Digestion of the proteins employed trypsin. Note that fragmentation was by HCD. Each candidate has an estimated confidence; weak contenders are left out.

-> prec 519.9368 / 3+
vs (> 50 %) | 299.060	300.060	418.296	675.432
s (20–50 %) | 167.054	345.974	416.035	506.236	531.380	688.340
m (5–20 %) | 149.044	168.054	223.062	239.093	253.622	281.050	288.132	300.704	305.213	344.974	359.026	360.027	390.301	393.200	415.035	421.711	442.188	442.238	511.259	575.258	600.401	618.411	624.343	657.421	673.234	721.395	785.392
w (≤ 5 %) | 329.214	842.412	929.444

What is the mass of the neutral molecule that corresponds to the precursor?
In daltons, 1556.789, from (m/z − 1.00728) × 3.

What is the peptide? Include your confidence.
(+304.21)-LISGPLS(+79.97)PM(+15.99)SR, probability 99%

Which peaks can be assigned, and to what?
y4 506.236, y4^2 253.622, y5 +S(+79.97) 673.234, y7^2 +PL 442.188, b1 +(+304.21)-L 418.296, b2 +I 531.380, b3 +S 618.411, b4 +G 675.432, y4-CH4SO 442.238, y5-H3PO4 575.258, y5-H3PO4^2 288.132, y6-H3PO4 688.340, y7-H3PO4 785.392, y7-H3PO4^2 393.200, y8-H3PO4 842.412, y8-H3PO4^2 421.711, y9-H3PO4 929.444, b3-H2O 600.401, b4-H2O 657.421, a1 390.301, whole tag 305.213

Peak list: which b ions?
b1, b2, b3 and b4.

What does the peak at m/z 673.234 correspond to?
The m/z 673.234 peak is y5, meaning the last 5 residues (SPMSR), charge 1+.

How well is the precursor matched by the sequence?
Theoretical m/z 519.9392; mass error -4.6 ppm.

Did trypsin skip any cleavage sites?
Missed sites: 0.